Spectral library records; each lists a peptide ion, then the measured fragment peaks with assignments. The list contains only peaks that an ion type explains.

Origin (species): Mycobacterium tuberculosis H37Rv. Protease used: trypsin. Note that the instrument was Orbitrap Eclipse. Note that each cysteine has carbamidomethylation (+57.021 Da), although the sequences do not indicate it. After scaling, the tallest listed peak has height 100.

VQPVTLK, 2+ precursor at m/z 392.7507
129.102 <51> [y1-H2O+]
130.086 <32> [y1-NH3+]
147.113 <63> [y1+]
211.108 <44> [b2-NH3+]
228.135 <33> [b2+]
260.197 <27> [y2+]
361.245 <83> [y3+]
460.315 <18> [y4+]
557.367 <100> [y5+]
668.399 <18> [y6-NH3+]
Match probability: 99%

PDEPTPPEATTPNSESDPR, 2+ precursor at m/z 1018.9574
175.119 <6> [y1+]
213.087 <7> [b2+]
272.172 <100> [y2+]
342.131 <32> [b3+]
522.222 <9> [b5-H2O+]
540.230 <7> [b5+]
597.285 <6> [int(PPEATT)]
749.346 <39> [y14++]
901.395 <17> [y8+]
1002.461 <8> [y9+]
1103.490 <9> [y10+]
1400.646 <8> [y13+]
1497.680 <12> [y14+]
Match probability: 99%

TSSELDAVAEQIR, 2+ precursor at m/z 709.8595
161.091 <7> [a2+]
175.119 <19> [y1+]
189.086 <5> [b2+]
201.123 <14> [int(LD-CO)]
217.082 <9> [int(SE)]
229.119 <14> [int(LD)]
387.150 <8> [b4-H2O+]
416.261 <6> [y3+]
563.798 <100> [y10-NH3++]
616.343 <32> [y5+]
715.413 <30> [y6+]
786.449 <36> [y7+]
901.477 <45> [y8+]
1014.557 <19> [y9+]
1126.585 <24> [y10-NH3+]
1143.585 <7> [y10+]
1230.621 <8> [y11+]
Match probability: 99%

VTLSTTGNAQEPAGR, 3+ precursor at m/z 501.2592
173.129 <20> [a2+]
175.119 <27> [y1+]
200.619 <12> [y4++]
201.123 <18> [b2+]
232.141 <6> [y2+]
296.199 <10> [b3-H2O+]
303.178 <12> [y3+]
400.231 <100> [y4+]
511.261 <13> [y5-H2O+]
529.275 <42> [y5+]
640.311 <8> [y6-NH3+]
657.334 <28> [y6+]
660.353 <8> [b7+]
728.364 <9> [y7+]
899.432 <9> [y9+]
Match probability: 99%